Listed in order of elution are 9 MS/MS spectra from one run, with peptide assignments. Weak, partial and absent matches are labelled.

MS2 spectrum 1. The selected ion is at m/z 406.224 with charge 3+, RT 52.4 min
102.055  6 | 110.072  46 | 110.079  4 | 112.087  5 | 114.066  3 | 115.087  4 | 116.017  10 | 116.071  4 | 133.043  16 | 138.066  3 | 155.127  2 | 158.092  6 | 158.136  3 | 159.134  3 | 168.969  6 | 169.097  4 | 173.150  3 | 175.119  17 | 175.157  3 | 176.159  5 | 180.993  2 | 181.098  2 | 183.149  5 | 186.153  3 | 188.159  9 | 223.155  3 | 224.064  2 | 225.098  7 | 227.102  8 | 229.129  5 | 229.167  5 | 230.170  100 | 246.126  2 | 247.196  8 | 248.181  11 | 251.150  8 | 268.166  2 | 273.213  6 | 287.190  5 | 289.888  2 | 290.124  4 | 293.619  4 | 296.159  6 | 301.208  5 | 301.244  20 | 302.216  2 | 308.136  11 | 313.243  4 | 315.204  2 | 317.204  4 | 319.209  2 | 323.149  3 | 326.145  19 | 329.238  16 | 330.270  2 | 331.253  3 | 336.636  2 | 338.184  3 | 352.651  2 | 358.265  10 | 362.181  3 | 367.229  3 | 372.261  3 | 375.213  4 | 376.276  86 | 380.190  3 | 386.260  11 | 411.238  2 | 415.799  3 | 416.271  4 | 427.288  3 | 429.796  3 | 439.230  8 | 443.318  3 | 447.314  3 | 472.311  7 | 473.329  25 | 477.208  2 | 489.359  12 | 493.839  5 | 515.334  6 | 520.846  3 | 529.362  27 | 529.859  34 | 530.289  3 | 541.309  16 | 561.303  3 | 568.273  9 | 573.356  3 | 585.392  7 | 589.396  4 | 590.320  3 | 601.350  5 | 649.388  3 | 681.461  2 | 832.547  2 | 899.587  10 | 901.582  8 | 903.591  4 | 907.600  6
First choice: TSHLEC(cam)IK(tmt)
ID confidence: 98%
Other possibilities: none found
Chemical formula: C49[13C]4H90N13[15N]O16S
Peak identities:
tag ion	230.170
y1	376.276
imm(H)	110.072
b3	326.145
imm(C(cam))	133.043
y2	489.359
b3-H2O	308.136
y1-H2O	358.265
b5	568.273
b4	439.230
imm(E)	102.055
int SHL	338.184
int HLE	380.190
int HLE-H2O	362.181
y3	649.388
a4	411.238

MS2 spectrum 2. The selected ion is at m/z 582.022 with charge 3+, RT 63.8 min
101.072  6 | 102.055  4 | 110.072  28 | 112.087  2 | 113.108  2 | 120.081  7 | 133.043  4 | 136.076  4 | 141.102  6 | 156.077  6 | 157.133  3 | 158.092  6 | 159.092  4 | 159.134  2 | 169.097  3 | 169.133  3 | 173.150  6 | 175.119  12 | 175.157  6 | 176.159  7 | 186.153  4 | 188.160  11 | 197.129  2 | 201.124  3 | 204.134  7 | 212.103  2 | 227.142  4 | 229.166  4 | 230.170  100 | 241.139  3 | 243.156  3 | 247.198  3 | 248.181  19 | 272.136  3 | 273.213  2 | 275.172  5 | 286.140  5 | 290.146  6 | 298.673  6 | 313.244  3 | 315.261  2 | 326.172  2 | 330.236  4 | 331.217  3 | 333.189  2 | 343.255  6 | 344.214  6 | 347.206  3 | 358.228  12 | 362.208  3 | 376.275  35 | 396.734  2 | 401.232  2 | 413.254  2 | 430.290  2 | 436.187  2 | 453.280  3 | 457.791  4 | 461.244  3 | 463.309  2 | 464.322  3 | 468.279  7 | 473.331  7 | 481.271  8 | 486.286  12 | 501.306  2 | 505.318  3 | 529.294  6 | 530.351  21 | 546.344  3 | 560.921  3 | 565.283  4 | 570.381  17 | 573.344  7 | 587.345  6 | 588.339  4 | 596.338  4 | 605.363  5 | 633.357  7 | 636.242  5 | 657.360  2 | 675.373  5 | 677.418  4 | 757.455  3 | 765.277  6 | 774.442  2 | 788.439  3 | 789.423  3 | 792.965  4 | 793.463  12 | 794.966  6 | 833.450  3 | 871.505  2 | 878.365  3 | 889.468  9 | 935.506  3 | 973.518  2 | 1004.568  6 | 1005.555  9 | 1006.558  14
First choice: (tmt)-NGQWTK(tmt)PPK(tmt) as its M+1 isotope
ID confidence: 85%
Other possibilities: none found
Chemical formula: C72[13C]12H134N17[15N]3O19
Protein: Complement factor H (CFH, A0A8C0S2A6)
Protein positions: 1158-1166
Peak identities:
tag ion	230.170
y1	376.275
y3	570.381
y2	473.331
b1	344.214
b6++	587.345
b3	529.294
imm(Q)	101.072
imm(W)	159.092
y4++	464.322
b2	401.232
a3	501.306

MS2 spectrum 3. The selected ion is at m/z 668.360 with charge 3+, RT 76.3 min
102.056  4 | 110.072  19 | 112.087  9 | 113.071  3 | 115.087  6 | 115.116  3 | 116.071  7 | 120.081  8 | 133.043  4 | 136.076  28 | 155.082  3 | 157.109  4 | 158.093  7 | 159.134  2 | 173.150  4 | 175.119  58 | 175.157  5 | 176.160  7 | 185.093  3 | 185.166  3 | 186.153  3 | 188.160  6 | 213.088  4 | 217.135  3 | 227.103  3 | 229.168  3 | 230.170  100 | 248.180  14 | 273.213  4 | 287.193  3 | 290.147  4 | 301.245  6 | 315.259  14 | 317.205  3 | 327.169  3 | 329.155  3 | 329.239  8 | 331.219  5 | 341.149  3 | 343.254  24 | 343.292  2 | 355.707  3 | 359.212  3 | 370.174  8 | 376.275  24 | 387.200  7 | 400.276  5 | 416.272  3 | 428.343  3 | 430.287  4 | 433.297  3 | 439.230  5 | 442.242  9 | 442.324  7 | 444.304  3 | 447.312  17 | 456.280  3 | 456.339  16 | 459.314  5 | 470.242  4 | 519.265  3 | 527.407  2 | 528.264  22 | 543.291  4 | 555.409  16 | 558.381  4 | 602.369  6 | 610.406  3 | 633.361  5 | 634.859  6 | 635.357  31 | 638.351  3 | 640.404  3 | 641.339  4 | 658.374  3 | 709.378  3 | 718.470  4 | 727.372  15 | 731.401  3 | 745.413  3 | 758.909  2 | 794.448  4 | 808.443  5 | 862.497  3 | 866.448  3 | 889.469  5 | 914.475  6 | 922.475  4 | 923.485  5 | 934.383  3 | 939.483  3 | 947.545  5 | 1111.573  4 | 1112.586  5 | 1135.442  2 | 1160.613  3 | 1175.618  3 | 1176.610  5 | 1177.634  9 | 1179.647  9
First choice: (tmt)-TIIYNTNSHPSGVPDR as its M+3 isotope
ID confidence: 60%
Other possibilities: none found
Peak identities:
tag ion	230.170
y1	175.119
imm(Y)	136.076
imm(H)	110.072
y7	727.372
imm(R-NH3)	112.087
y3-NH3	370.174
y3	387.200
y1-NH3	158.093
b1	331.219
y5	543.291
y2	290.147
y1-H2O	157.109
b2	444.304

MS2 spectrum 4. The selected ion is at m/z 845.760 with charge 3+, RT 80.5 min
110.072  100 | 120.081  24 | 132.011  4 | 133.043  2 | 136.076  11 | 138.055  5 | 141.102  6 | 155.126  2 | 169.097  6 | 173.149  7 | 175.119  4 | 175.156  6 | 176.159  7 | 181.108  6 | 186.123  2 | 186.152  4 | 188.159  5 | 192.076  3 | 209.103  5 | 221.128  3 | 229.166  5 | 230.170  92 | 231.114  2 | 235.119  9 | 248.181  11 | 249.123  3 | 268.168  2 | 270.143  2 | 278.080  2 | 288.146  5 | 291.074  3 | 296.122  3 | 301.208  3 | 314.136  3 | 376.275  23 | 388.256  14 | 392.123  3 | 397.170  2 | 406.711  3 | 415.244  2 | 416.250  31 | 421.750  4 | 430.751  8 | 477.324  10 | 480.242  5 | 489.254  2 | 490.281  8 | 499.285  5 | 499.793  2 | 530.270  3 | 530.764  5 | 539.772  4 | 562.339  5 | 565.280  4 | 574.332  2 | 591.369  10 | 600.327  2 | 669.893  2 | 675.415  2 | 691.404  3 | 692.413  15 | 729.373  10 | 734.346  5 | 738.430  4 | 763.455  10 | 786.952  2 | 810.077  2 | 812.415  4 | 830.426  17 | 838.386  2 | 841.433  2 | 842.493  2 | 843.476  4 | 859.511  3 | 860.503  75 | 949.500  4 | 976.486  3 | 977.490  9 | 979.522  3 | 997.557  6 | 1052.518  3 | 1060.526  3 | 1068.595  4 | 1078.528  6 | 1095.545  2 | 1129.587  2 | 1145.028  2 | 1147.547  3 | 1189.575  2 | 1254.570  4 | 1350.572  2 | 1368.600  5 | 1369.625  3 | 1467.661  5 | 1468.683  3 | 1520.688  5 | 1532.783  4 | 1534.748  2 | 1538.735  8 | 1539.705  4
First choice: unidentified

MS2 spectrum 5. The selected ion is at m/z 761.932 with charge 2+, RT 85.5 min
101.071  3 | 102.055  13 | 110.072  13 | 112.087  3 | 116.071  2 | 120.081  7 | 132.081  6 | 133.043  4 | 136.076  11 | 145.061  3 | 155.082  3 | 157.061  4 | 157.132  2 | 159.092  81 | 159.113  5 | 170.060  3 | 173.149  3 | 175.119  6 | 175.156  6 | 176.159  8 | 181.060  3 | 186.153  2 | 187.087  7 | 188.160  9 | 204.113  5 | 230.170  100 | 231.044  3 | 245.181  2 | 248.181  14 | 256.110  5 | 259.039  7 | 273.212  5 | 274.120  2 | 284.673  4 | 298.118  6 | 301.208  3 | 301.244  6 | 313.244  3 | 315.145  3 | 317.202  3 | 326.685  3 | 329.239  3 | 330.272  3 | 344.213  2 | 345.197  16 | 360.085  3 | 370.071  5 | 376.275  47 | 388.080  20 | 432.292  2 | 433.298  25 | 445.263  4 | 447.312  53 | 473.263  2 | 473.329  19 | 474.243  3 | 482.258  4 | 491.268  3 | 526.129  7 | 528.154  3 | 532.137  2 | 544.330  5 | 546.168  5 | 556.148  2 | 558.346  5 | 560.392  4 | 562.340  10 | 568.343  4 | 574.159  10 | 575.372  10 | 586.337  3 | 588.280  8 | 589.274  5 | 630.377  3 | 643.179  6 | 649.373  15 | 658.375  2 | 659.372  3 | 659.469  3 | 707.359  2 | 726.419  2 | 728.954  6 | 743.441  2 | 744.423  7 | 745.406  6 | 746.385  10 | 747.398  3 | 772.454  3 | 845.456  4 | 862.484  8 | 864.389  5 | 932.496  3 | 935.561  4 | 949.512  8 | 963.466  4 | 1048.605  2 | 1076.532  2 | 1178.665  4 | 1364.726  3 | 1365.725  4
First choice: (tmt)-N(deam)ENFEVIAK(tmt)
ID confidence: 98%
Other possibilities: none found
Chemical formula: C63[13C]8H113N13[15N]2O21
Protein: Complement C3 (C3, A0A8C0NYP3)
Protein positions: 1377-1385
Peak identities:
tag ion	230.170
y2	447.312
y1	376.275
b1	345.197
imm(E)	102.055
b3	588.280
imm(F)	120.081
b5	864.389
y3	560.392
b6	963.466
y6	935.561
y8	1178.665
a1	317.202
y4	659.469
b2	474.243
b7	1076.532

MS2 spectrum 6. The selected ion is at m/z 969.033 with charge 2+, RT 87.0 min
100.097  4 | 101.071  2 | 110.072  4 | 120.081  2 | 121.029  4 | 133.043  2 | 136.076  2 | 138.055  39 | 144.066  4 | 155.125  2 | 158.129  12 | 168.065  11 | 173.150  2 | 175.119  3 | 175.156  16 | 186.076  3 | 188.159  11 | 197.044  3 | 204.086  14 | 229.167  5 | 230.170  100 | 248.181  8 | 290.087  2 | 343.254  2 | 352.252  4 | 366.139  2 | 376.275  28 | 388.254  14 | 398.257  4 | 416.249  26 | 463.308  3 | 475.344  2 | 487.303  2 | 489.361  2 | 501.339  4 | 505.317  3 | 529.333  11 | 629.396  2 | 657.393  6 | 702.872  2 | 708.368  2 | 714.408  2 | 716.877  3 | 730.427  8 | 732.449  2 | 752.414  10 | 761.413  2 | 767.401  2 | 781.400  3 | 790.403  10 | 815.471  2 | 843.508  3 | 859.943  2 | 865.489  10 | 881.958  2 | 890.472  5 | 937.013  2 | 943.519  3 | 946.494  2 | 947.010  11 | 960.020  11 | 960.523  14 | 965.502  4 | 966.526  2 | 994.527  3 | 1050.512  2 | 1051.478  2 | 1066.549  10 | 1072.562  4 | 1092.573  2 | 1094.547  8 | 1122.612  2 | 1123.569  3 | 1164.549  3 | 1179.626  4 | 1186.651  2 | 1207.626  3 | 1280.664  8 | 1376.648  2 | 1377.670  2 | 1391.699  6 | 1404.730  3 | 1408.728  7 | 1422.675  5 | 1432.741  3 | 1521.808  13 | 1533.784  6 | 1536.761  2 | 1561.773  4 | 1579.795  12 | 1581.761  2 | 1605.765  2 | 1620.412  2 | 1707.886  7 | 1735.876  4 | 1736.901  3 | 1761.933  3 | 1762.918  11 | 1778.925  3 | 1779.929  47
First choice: (tmt)-WLQGTQELPQEK(tmt) with a sodium ion in place of a proton (+21.982 Da); the site is not settled
ID confidence: 90%
Other possibilities: none found
Peak identities:
tag ion	230.170
y1	376.275
b1	416.249
p-NH3++	960.523
a1	388.254
y11	1521.808
b2	529.333
p-H2O++	960.020
a7	1066.549
y11-H2O++	752.414
y4	730.427
y9	1280.664
b7	1094.547
y10	1408.728
b3	657.393
a11	1533.784
y10-NH3	1391.699
b11	1561.773
a2	501.339
a8	1179.626
y2	505.317
b8	1207.626
b6	943.519
y6	994.527
y5	843.508
b10	1432.741
y7	1122.612
imm(Q)	101.071
y11++	761.413
b5	815.471
a3	629.396
b4	714.408
y2-H2O	487.303

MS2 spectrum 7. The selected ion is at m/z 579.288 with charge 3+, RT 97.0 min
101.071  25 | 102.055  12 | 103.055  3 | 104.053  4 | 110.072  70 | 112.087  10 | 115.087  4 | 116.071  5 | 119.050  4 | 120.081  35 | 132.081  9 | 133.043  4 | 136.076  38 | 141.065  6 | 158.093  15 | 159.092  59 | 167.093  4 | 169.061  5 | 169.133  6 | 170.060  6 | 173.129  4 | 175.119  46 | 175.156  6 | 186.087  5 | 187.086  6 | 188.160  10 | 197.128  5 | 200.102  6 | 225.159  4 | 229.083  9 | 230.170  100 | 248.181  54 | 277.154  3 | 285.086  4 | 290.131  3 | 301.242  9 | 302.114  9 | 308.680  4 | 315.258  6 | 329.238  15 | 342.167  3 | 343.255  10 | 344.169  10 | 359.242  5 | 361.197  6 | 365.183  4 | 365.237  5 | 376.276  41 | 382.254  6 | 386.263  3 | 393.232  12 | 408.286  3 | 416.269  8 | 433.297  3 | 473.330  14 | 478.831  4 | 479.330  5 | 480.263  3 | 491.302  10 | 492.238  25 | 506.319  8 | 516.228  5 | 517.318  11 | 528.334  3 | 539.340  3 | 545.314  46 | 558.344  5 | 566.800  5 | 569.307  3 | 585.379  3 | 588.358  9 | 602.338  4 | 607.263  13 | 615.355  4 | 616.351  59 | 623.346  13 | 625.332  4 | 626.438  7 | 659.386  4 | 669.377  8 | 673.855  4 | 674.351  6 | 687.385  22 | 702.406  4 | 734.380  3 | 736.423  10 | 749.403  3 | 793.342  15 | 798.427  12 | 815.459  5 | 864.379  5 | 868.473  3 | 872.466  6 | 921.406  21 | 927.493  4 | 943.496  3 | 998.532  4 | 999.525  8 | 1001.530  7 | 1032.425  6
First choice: (tmt)-VSEAAQGAWDMWR
ID confidence: 99%
Other possibilities: none found
Chemical formula: C74[13C]4H115N20[15N]O22S
Protein: Serum amyloid A protein (SAA1, P19708)
Protein positions: 24-36
Peak identities:
tag ion	230.170
b4	616.351
imm(W)	159.092
y1	175.119
b3	545.314
imm(Q)	101.071
y3	492.238
b5	687.385
y7	921.406
y1-NH3	158.093
y5	793.342
b1	329.238
y4	607.263
imm(E)	102.055
b6-NH3	798.427
a3	517.318
y2-NH3	344.169
imm(R-NH3)	112.087
a1	301.242
a4	588.358
b2	416.269
b5-H2O	669.377
y8-NH3	1032.425
y2	361.197
b7	872.466
y6	864.379
y8-H2O++	516.228
imm(M)	104.053
b8	943.496

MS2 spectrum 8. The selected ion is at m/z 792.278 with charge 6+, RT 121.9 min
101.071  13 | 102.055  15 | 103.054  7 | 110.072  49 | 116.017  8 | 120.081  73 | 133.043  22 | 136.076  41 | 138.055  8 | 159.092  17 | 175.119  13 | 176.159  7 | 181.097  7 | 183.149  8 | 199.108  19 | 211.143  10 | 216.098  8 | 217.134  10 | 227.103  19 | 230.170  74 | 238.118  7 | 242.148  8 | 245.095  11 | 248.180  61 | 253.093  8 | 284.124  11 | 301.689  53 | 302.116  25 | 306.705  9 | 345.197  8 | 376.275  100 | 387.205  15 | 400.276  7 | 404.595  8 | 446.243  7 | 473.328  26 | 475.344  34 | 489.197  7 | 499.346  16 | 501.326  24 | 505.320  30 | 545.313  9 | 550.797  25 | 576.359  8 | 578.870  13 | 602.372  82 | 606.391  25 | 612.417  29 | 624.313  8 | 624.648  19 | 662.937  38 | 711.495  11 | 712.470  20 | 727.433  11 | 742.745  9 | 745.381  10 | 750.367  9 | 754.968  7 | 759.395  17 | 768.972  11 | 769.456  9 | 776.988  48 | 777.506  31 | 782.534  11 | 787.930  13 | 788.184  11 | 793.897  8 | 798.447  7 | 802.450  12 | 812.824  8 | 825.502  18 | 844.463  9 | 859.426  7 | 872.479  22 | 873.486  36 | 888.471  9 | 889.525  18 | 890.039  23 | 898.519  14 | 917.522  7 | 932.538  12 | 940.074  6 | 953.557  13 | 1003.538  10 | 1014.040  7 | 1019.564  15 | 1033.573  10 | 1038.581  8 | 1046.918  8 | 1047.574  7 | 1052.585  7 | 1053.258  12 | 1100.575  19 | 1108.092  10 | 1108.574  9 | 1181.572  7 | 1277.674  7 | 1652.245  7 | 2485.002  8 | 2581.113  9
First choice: no peptide assigned

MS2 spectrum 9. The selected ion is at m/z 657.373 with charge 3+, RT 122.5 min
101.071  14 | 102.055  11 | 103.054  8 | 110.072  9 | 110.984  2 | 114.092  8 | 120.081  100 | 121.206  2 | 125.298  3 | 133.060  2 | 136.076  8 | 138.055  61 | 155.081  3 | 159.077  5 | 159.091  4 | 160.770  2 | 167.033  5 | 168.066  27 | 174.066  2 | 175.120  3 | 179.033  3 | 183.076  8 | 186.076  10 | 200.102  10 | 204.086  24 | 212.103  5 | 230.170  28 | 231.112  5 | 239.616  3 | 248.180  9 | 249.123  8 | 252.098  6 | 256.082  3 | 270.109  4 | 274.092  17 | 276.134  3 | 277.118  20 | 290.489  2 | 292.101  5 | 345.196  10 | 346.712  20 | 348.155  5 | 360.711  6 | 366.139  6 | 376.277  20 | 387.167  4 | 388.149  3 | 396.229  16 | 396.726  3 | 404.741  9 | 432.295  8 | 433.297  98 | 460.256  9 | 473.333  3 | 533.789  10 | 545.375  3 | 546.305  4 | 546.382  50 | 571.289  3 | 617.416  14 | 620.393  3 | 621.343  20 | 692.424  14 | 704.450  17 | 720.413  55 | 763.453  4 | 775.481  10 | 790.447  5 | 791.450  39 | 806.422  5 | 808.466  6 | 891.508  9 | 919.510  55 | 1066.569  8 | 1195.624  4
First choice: unassigned

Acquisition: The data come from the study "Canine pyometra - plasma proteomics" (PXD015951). Source organism: Canis lupus familiaris. Plasma proteome profiles of dogs with pyometra, a uterine inflammatory disease from secondary bacterial infection, were compared with clinically healthy dogs. Six healthy and six affected bitches were analysed with TMT sixplex labelling, with a pooled internal standard in each set. The sample: material: blood plasma. Proteolysis: trypsin. Data acquired on Q Exactive Plus.